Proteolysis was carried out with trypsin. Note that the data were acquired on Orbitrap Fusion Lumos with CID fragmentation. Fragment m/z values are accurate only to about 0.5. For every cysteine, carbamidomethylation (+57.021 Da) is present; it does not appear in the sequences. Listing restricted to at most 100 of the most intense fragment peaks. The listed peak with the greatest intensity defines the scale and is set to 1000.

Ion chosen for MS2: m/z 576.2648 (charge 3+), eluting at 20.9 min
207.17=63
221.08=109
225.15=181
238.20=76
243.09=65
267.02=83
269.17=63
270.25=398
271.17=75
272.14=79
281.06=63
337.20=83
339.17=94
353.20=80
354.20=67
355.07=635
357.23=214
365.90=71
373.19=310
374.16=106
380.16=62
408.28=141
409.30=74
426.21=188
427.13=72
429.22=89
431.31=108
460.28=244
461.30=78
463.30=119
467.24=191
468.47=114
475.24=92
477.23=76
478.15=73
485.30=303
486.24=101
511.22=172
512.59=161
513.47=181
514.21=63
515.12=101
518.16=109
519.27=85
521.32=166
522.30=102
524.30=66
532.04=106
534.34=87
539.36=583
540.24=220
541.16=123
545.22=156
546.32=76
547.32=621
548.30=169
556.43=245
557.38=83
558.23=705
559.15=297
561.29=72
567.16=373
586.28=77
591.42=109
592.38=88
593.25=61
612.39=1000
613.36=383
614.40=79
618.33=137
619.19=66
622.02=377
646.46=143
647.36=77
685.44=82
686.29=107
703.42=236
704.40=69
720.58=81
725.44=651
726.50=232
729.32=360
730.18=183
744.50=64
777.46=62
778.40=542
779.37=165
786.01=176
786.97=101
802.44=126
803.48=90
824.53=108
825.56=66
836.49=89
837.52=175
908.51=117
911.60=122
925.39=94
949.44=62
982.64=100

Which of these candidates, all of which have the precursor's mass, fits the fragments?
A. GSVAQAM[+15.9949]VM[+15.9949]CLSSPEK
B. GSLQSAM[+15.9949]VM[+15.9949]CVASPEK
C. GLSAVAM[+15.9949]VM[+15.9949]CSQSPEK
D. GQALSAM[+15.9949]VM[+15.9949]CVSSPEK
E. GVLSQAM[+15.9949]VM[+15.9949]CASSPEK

The answer is E.

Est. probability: 0.99
Fragment assignments: 547.32 y5 | 539.36 b6-NH3 | 778.40 y7 | 270.25 b3 | 622.02 y11++ | 729.32 y13++ | 373.19 y3 | 485.30 b5 | 556.43 b6 | 460.28 y4 | 703.42 b7 | 540.24 b6-NH3 M+1 | 357.23 b4 | 786.01 y14++ | 548.30 y5 M+1 | 779.37 y7 M+1 | 618.33 y6 | 802.44 b8 | 463.30 y8++ | 686.29 y12++ or b7-NH3 | 374.16 y3 M+1 | 486.24 b5 M+1 | 925.39 y8 | 475.24 b9++ | 557.38 b6 M+1 | 461.30 y4 M+1 | 586.28 y10++ | 704.40 b7 M+1 | 619.19 y6 M+1 | 949.44 b9